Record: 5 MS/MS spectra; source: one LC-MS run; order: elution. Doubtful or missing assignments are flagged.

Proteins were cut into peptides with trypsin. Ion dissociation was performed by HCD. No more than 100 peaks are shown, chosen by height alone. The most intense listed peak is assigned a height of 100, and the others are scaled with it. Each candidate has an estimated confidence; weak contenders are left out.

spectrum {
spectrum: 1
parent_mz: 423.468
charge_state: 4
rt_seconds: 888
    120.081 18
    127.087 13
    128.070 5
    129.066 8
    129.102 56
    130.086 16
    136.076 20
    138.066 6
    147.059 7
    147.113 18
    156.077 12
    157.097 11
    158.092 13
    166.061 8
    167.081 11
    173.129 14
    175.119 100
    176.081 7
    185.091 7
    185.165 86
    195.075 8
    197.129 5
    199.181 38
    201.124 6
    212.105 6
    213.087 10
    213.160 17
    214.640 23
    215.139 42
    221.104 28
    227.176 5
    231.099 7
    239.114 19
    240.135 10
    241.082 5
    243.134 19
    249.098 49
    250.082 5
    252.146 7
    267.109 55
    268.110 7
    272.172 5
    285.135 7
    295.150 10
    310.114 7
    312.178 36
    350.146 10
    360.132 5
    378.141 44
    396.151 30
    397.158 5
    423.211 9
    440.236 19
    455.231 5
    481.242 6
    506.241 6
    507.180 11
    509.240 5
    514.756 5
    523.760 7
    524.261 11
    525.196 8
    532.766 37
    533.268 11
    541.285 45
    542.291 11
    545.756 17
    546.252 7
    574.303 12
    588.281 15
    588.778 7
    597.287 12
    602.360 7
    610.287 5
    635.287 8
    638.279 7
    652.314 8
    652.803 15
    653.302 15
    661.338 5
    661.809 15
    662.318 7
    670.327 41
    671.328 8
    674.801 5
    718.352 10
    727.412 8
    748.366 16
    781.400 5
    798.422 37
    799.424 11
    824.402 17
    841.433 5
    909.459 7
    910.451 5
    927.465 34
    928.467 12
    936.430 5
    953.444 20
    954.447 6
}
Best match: VLLEEH(cam)DKETQHR [doubtful, 30%]; VLLEEHD(cam)KETQHR [doubtful, 25%]; VLLEEHDK(cam)ETQHR [doubtful, 5%]; other [tentative, 40%]
Observed mass: 1689.843 Da
Labelled peaks for the first candidate: y1 = 175.119, y2 = 312.178, y3 = 440.236, y4 = 541.285, y5 = 670.327, y6 = 798.422, b2 = 213.160, y1-NH3 = 158.092, y2-NH3 = 295.150, y4-NH3 = 524.261, y5-H2O = 652.314, y5-NH3 = 653.302, y6-NH3 = 781.400, y8-NH3^2 = 545.756, y10-NH3^2 = 674.801, a2 = 185.165, y4 isotope = 542.291, y5 isotope = 671.328, y6 isotope = 799.424

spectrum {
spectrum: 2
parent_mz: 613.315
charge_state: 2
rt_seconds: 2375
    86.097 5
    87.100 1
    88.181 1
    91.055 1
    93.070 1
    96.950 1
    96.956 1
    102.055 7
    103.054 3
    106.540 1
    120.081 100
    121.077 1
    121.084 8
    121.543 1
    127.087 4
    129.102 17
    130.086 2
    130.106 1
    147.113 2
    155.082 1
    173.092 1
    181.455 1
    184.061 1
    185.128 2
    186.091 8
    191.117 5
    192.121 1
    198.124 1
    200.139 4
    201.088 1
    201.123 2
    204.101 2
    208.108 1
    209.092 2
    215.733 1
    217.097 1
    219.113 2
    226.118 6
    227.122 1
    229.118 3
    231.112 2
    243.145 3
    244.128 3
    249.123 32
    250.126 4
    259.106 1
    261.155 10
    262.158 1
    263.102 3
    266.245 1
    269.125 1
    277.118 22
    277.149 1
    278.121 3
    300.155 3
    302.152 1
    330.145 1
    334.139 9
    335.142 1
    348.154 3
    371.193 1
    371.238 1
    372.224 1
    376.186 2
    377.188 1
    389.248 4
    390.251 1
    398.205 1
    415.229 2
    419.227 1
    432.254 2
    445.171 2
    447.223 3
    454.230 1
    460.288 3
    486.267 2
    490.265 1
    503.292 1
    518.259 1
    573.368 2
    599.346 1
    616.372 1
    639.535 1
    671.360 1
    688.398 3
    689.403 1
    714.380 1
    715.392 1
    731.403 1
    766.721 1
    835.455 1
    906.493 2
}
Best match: unassigned
Observed mass: 1224.615 Da

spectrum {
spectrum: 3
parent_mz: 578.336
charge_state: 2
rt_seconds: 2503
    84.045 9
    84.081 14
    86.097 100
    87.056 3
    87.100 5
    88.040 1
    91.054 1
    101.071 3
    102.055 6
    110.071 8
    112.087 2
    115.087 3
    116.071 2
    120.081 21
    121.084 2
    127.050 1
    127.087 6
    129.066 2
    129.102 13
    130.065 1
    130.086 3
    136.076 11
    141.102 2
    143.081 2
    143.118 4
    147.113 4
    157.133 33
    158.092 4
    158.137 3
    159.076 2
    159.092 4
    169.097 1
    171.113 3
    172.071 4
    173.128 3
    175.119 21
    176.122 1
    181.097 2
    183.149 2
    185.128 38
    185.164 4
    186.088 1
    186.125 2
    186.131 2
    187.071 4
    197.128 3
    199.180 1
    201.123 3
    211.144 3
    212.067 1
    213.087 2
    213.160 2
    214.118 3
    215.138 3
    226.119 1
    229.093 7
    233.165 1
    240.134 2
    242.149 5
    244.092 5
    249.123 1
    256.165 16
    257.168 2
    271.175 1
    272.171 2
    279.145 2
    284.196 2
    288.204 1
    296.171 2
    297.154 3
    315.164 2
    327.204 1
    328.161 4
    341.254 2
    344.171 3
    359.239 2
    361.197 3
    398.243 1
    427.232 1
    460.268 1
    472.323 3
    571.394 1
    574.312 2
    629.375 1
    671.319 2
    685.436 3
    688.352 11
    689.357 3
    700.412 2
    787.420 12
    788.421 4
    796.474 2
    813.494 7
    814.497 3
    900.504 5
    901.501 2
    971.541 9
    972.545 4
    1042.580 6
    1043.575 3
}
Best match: GNGIQNVLALR picked at isotope +1 [confident, 98%]
Share of listed intensity explained: 34%
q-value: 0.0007
Observed mass: 1154.657 Da (M+1 peak)
Labelled peaks: y1 = 175.119, y2 = 288.204, y3 = 359.239, y4 = 472.323, y5 = 571.394, y6 = 685.436, y7 = 813.494, b2 = 172.071, b3 = 229.093, y1-NH3 = 158.092, y2-NH3 = 271.175, y7-NH3 = 796.474, b3-NH3 = 212.067, internal-VLA = 284.196, internal-NVL = 327.204, imm Q-NH3 = 84.045, imm L/I = 86.097, imm N = 87.056, imm Q = 101.071, imm R-NH3 = 112.087, imm L/I isotope = 87.100, y1 isotope = 176.122, y7 isotope = 814.497

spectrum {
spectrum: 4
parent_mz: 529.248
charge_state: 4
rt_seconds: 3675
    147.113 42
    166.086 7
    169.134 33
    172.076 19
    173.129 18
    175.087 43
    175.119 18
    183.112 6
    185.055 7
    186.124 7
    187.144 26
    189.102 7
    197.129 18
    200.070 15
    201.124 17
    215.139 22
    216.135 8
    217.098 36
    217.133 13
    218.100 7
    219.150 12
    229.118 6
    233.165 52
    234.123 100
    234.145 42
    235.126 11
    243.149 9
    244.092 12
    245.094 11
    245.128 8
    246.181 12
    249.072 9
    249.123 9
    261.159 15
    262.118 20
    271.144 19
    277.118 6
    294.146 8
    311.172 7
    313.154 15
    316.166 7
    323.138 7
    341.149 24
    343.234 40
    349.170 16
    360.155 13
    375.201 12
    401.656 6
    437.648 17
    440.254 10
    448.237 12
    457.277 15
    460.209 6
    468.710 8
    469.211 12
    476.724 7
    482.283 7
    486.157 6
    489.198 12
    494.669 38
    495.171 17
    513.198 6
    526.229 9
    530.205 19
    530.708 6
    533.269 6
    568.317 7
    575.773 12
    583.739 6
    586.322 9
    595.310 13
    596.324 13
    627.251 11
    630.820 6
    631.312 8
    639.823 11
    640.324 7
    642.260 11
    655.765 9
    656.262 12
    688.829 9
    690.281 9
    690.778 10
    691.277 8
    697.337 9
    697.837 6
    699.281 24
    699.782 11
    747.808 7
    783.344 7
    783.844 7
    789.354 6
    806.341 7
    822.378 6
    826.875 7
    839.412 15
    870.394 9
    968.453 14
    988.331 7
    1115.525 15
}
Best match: not identified
Observed mass: 2112.963 Da

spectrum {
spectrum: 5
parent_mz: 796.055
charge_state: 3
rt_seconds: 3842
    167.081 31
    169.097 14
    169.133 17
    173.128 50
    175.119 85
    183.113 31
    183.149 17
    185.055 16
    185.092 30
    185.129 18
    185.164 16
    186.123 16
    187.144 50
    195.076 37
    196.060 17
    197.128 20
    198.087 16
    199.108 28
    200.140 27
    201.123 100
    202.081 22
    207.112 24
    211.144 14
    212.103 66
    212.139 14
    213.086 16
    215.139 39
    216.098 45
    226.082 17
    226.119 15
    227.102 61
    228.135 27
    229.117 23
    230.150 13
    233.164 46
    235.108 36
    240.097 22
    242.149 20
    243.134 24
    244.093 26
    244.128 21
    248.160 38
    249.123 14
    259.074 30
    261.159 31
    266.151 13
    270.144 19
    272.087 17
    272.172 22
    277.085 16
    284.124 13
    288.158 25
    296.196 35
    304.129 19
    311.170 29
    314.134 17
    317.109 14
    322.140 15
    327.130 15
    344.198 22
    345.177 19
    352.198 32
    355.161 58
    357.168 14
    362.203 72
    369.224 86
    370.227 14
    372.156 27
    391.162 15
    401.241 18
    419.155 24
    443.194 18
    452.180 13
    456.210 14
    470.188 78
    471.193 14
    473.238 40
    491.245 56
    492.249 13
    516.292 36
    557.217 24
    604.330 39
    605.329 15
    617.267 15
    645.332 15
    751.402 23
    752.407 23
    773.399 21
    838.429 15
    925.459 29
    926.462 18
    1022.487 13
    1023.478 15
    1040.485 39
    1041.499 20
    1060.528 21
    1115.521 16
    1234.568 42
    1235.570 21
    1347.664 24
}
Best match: ISISPEQDFTNIDSSFIENTK picked at isotope +1 [confident, 99%]
Share of listed intensity explained: 35%
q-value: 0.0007
Observed mass: 2385.143 Da (M+1 peak)
Labelled peaks: y2 = 248.160, y3 = 362.203, y4 = 491.245, y5 = 604.330, y6 = 751.402, y7 = 838.429, y8 = 925.459, y9 = 1040.485, b2 = 201.123, b4 = 401.241, y2-H2O = 230.150, y3-NH3 = 345.177, y4-H2O = 473.238, y9-H2O = 1022.487, b2-H2O = 183.113, b3-H2O = 296.196, a2 = 173.128, internal-SIS-H2O = 270.144, internal-SIS = 288.158, internal-SSF-H2O = 304.129, internal-SPE = 314.134, internal-SSF = 322.140, internal-PEQ = 355.161, internal-QDF = 391.162, internal-PEQD = 470.188, internal-PEQD isotope = 471.193, y4 isotope = 492.249, y5 isotope = 605.329, y6 isotope = 752.407, y8 isotope = 926.462